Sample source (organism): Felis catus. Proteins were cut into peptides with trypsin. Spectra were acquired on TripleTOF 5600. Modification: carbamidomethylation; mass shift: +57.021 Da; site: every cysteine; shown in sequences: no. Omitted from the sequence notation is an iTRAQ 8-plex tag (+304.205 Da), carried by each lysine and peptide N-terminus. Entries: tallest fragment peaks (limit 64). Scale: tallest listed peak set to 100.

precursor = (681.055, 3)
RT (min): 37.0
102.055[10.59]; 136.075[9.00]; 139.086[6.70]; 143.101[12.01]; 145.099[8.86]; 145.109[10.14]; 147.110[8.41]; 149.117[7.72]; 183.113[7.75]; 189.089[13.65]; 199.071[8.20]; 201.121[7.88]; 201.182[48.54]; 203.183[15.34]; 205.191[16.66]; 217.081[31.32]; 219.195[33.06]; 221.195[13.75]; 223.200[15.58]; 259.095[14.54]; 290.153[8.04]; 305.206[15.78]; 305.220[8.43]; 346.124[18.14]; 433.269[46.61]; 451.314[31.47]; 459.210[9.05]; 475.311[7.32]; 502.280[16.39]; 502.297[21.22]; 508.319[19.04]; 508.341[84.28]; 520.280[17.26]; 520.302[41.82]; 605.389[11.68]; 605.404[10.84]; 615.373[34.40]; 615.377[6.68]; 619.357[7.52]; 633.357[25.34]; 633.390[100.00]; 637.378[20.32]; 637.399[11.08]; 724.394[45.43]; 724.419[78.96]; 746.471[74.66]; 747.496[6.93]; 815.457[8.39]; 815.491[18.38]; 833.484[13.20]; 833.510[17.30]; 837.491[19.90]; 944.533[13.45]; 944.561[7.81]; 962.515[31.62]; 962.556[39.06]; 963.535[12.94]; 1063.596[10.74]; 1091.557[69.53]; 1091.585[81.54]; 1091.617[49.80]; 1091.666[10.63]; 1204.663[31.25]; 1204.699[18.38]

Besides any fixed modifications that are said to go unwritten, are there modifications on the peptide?
The answer is no.

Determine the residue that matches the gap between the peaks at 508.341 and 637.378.
A difference of 129.037 is observed; it matches glutamate (E), residue mass 129.043.

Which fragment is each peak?
451.314,y1
508.341,y2
637.378,y3
724.419,y4
837.491,y5
433.269,b1
520.302,b2
633.390,b3
746.471,b4
833.510,b5
962.556,b6
1091.585,b7
1204.663,b8
502.297,b2-H2O
615.377,b3-H2O
815.491,b5-H2O
944.533,b6-H2O
605.389,a3
1063.596,a7
183.113,internal SI-H2O
199.071,internal SE-H2O
201.121,internal SI
217.081,internal SE
346.124,internal SEE
459.210,internal ISEE
102.055,E immonium

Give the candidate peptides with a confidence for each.
QSIISEELISEGK
Match confidence: 99%

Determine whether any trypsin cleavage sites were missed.
No site was missed.

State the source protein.
Nudix hydrolase domain-containing protein (NUDT5, A0ABI7Z1V7), residues 15 to 27.